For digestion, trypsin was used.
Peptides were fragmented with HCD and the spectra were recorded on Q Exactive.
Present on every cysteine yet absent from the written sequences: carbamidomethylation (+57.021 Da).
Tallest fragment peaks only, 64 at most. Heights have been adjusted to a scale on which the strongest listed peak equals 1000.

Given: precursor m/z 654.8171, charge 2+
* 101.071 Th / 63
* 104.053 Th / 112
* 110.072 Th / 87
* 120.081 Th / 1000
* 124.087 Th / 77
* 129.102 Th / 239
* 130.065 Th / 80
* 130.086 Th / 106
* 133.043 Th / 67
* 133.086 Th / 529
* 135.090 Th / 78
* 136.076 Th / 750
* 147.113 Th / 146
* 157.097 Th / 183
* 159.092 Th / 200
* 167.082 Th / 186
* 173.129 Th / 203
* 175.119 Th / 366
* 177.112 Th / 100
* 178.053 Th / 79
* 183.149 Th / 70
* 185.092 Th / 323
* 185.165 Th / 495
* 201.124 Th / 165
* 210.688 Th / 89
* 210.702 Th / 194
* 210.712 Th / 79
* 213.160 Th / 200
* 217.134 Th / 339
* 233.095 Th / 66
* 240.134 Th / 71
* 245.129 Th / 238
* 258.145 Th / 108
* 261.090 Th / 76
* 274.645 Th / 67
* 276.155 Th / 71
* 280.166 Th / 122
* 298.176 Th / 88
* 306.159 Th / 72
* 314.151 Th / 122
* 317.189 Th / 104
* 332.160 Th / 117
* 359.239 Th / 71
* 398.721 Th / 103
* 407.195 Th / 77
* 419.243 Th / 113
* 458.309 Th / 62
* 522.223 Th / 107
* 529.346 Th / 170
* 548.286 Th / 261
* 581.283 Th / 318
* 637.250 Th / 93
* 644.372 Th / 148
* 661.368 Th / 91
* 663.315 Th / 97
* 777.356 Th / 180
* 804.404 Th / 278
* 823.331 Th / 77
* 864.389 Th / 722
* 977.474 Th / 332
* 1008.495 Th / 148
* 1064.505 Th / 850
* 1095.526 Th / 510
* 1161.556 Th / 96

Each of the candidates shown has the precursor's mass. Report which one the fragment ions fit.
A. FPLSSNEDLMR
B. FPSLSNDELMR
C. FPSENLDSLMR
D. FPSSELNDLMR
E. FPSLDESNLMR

It's B: FPSLSNDELMR. The counts of b and y ions that match are 11 for A, 13 for B, 9 for C, 9 for D and 10 for E.

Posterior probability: 99%
Assignments: 104.053 [immonium M] | 120.081 [immonium F] | 157.097 [int PS-CO] | 167.082 [int PS-H2O] | 173.129 [int SL-CO] | 175.119 [y1] | 185.092 [int PS] | 201.124 [int SL] | 217.134 [a2] | 245.129 [b2] | 280.166 [int PSL-H2O] | 298.176 [int PSL] | 306.159 [y2] | 314.151 [b3-H2O] | 332.160 [b3] | 419.243 [y3] | 548.286 [y4] | 581.283 [y10 2+] | 663.315 [y5] | 777.356 [y6] | 864.389 [y7] | 977.474 [y8] | 1064.505 [y9] | 1161.556 [y10]